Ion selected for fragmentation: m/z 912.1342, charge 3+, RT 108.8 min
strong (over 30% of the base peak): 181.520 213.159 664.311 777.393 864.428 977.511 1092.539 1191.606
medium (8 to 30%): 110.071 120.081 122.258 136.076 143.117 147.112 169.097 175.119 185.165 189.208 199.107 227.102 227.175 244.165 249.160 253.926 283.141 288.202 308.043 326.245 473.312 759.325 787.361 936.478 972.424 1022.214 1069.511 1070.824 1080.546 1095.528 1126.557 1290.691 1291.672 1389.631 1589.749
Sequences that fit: {"VLLFVGGAC[Carbamidomethyl]TSGPGQVVDLSLC[Carbamidomethyl]ESIR": "90%"}
Precursor error: -0.8 ppm | Explained intensity: 55% | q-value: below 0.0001 | Protein: Protein transport protein SEC23 (TGME49_291680, A0A125YTJ1) | Protein positions: 301-326 | Measured neutral mass: 2733.381 Da
Marked peaks: 1191.606 [y10] | 864.428 [y7] | 1092.539 [y9] | 977.511 [y8] | 664.311 [y5] | 777.393 [y6] | 213.159 [b2] | 326.245 [b3] | 473.312 [b4] | 120.081 [immonium F] | 175.119 [y1] | 185.165 [a2] | 283.141 [internal-PGQ] | 288.202 [y2] | 227.175 [internal-LL]

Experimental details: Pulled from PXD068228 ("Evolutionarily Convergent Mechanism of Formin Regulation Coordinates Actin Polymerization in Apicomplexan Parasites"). Taxonomy: Toxoplasma gondii ME49. Recorded for this sample: strain: ME49; extract: in-gel tryptic digest. Proteolysis: trypsin. Instrument for these spectra: Orbitrap Eclipse.